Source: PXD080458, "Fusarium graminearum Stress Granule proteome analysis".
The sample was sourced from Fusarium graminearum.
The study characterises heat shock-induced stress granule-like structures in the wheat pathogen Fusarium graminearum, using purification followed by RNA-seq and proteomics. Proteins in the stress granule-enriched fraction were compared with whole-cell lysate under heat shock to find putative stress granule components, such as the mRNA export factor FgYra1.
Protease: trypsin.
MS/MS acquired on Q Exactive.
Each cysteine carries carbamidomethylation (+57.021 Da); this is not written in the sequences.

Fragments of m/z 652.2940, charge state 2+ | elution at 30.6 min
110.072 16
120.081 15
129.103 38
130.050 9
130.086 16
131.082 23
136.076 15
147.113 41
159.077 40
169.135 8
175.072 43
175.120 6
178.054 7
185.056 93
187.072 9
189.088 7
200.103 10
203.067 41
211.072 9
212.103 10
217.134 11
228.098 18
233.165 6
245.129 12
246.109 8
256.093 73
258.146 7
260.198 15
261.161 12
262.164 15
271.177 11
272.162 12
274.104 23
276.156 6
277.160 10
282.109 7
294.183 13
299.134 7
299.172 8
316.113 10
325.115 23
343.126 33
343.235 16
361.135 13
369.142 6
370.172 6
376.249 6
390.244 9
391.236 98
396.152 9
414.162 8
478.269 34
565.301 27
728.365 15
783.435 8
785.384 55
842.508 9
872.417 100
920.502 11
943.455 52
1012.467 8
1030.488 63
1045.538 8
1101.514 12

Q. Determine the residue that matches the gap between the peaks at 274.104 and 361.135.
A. The step is 87.031; serine (S) has residue mass 87.032 and matches it.

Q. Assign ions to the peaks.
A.
147.113,y1+ +K
294.183,y2+ +F
391.236,y3+ +P
478.269,y4+ +S
565.301,y5+ +S
728.365,y6+ +Y
785.384,y7+ +G
872.417,y8+ +S
943.455,y9+ +A
1030.488,y10+ +S
1101.514,y11+ +A
203.067,b2+ +DS
274.104,b3+ +A
361.135,b4+ +S
129.103,y1-H2O+
130.086,y1-NH3+
1012.467,y10-H2O+
185.056,b2-H2O+
256.093,b3-H2O+
343.126,b4-H2O+
414.162,b5-H2O+
175.072,a2+
246.109,a3+
131.082,internal SA-CO
159.077,internal SA
217.134,internal PF-CO
245.129,internal PF
120.081,Imm-F
136.076,Imm-Y

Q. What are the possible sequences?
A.
  DSASASGYSSPFK: 99%

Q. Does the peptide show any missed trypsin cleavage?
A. None present.

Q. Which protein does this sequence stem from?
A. Cytochrome b-c1 complex subunit Rieske, mitochondrial (FUG_LOCUS337066, A0A4E9E3W2, Gibberella zeae), residues 1251 to 1263 (other genes whose proteins hold it: 1).